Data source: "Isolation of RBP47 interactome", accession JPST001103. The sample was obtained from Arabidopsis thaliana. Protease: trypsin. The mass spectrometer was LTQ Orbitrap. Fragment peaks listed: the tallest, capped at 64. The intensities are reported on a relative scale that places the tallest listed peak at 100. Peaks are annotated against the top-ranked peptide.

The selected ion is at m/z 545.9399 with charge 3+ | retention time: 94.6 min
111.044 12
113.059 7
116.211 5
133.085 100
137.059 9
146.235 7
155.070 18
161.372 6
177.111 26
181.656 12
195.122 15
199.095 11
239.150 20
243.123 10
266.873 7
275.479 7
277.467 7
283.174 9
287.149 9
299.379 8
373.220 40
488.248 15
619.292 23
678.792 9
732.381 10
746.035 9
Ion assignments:
373.22: y(3)
488.25: y(4)
619.29: y(5)
732.38: y(6)
Putative peptide: AIQEAYEVLMDPTR 90%
Formula: C71H114N18O24S
Precursor error: +0.3 ppm
Matched intensity: 22%
Cleavages seen: 4 of 13